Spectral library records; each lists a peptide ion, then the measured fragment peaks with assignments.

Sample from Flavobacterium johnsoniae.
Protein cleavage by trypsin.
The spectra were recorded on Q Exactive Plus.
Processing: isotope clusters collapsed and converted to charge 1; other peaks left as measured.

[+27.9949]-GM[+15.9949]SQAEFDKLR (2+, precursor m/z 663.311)
129.102	64	?
141.066	163	?
175.119	210	y1
210.024	57	?
216.098	71	internal-SQ
233.059	510	b2
242.113	102	?
262.151	104	?
288.202	61	y2
302.080	94	b3-18
316.097	87	?
319.107	93	?
320.092	74	b3
337.117	67	?
384.151	64	b4-64
416.298	202	y3
430.138	88	b4-18
448.149	98	b4
489.236	140	?
495.256	97	y8-17^2+
519.186	128	b5
531.324	62	y4
622.309	57	?
622.801	111	?
623.782	139	?
678.393	299	y5
751.372	115	?
807.434	479	y6
878.471	863	y7
880.416	59	?
977.469	679	?
989.494	57	?
991.437	66	?
1006.523	90	y8
1040.506	100	?
1075.553	92	y9-18
1093.562	308	y9
1261.615	999	?
1307.595	144	?
1325.609	976	p
Match probability: 90%

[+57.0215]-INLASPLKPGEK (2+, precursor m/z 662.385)
98.096	38	?
102.055	38	E immonium
120.081	94	?
125.839	37	?
129.102	175	y1-18
130.086	87	y1-17
136.075	155	?
143.118	999	a1
147.113	96	y1
198.124	216	?
228.134	46	internal-NL
240.134	85	?
284.125	42	internal-PGE
285.155	718	b2
315.308	44	?
339.238	167	internal-PLK
353.217	80	?
398.239	249	b3
426.262	38	?
430.230	564	y4
469.275	117	b4
485.286	82	?
558.322	45	y5
603.296	39	?
609.791	105	?
727.845	41	?
735.817	48	?
768.457	219	y7
776.401	124	?
847.423	68	?
847.595	46	?
855.491	361	y8
926.526	611	y9
977.462	159	?
1039.611	221	y10
1139.376	47	?
1153.651	221	y11
1154.635	61	?
1342.067	48	?
Match probability: 85%